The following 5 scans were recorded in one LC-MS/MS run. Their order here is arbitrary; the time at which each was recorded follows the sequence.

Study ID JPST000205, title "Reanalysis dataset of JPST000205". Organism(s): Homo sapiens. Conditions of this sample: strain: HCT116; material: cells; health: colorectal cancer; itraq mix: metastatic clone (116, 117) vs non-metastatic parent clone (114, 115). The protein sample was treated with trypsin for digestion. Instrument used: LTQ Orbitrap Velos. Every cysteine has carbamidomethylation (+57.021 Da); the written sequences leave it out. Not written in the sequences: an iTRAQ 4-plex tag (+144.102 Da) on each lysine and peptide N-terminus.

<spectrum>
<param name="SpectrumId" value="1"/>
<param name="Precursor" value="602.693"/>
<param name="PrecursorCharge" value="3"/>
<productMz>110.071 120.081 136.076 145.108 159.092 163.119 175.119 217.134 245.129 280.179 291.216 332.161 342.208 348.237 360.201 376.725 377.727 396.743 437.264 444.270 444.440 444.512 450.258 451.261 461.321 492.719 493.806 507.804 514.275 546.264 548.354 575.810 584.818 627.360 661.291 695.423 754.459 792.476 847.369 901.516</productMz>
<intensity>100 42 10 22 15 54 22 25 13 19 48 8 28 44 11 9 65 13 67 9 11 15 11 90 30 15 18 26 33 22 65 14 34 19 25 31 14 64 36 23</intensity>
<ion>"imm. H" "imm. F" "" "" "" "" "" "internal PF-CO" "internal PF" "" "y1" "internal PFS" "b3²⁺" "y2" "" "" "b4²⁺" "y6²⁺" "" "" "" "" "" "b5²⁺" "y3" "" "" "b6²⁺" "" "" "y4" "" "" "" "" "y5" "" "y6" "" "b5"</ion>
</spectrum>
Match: KHEAFLPFSLGK
Estimated probability: 99%
RT: 70.9 min

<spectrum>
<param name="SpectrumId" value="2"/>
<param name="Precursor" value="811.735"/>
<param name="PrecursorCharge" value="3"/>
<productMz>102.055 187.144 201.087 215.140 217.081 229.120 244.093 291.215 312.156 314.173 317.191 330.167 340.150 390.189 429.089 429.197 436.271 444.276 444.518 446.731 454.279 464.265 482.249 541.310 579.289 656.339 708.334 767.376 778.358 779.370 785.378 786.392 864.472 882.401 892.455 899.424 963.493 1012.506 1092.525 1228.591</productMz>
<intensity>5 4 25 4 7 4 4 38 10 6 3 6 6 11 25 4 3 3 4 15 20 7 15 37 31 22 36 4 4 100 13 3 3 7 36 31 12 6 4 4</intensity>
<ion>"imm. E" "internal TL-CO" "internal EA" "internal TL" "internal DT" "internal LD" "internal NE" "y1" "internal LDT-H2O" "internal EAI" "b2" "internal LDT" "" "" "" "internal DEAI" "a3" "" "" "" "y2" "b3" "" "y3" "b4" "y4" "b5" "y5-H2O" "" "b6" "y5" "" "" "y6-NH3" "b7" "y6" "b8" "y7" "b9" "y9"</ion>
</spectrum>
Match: TAFDEAIAELDTLNEDSYK
Estimated probability: 99%
RT: 125.6 min

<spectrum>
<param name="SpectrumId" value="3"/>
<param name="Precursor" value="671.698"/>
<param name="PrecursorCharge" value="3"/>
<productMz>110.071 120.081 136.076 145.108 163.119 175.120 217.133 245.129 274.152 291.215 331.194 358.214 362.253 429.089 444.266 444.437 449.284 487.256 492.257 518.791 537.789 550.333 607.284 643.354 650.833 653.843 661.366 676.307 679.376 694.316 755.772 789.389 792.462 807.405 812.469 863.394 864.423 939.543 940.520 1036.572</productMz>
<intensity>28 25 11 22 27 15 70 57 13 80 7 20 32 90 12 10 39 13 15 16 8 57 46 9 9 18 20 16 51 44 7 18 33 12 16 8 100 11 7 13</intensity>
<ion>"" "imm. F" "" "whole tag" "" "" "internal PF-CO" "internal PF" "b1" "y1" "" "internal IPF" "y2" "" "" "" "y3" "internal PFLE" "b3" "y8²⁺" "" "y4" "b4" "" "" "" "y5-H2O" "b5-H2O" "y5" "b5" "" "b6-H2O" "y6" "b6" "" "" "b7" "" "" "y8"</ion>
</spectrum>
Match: EFADSLGIPFLETSAK
Estimated probability: 99%
RT: 112.4 min

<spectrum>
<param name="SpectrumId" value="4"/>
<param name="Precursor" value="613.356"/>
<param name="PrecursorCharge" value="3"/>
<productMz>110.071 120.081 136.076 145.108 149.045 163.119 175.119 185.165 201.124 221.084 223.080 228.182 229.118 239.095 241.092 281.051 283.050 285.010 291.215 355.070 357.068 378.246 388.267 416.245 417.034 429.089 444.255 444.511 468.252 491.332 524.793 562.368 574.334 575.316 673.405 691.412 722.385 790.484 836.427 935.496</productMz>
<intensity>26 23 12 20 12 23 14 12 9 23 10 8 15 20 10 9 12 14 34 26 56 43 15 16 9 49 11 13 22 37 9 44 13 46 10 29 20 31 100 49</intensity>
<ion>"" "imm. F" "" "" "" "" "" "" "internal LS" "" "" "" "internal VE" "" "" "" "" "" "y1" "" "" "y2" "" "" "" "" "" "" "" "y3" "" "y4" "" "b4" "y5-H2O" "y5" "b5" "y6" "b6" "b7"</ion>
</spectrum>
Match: LTTDFNVIVEALSK
Estimated probability: 99%
RT: 129.3 min

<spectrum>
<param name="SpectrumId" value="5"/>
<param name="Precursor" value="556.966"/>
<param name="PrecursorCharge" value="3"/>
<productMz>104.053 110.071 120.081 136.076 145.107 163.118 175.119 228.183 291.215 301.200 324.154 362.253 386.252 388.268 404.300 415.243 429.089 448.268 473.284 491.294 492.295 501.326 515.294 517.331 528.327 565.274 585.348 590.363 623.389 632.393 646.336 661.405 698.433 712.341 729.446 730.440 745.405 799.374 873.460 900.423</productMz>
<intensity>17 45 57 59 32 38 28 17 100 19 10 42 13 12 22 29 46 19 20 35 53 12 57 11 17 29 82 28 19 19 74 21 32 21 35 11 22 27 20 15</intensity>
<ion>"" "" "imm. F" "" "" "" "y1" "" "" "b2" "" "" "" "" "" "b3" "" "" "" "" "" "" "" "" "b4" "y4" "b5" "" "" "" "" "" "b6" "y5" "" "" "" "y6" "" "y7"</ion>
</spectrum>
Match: VGNLGLATSFFNER
Estimated probability: 99%
RT: 100.1 min